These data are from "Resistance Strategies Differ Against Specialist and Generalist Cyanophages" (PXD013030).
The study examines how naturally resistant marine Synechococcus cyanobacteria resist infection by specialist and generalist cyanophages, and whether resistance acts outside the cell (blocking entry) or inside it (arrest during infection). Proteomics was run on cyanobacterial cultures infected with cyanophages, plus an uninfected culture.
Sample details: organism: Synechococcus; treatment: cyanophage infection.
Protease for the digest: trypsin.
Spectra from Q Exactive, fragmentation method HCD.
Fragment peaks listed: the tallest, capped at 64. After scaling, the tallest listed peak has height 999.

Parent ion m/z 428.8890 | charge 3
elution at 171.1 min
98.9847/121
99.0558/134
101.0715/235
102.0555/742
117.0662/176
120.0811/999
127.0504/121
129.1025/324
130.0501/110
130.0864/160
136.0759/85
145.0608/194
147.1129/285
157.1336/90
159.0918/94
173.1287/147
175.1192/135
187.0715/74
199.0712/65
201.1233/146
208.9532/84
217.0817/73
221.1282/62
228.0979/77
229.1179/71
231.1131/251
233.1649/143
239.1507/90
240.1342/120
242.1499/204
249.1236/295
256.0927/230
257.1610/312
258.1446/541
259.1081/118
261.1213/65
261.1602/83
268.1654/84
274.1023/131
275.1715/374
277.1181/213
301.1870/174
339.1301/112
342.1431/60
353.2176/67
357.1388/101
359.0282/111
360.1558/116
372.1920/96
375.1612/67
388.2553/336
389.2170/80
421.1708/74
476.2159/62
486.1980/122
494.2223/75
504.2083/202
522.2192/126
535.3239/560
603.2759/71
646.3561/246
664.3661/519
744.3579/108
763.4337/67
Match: GSEFTVEFLQK (0.99)
Chemical formula: C59H89N13O19
Monoisotopic mass: 1283.6398 Da
Precursor error: +4.2 ppm
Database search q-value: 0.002
Assigned peaks:
120.0811  imm(F)
102.0555  imm(E)
535.3239  y_4
258.1446  y_2-17
664.3661  y_5
275.1715  y_2
388.2553  y_3
129.1025  y_1-18
257.1610  y_2-18
249.1236  FT internal
147.1129  y_1
231.1131  FT-18 internal
646.3561  y_5-18
101.0715  imm(Q)
256.0927  b_3-18
277.1181  EF internal
242.1499  LQ internal
504.2083  b_5-18
145.0608  b_2
117.0662  a_2
130.0864  y_1-17
173.1287  TV-28 internal
201.1233  TV internal
233.1649  FL-28 internal
274.1023  b_3
522.2192  b_5
127.0504  b_2-18
259.1081  EF-18 internal
268.1654  y_4^2
261.1602  FL internal
389.2170  FLQ internal
494.2223  a_5
421.1708  b_4
217.0817  SE internal
603.2759  b_6-18
229.1179  VE internal
763.4337  y_6
199.0712  SE-18 internal
221.1282  FT-28 internal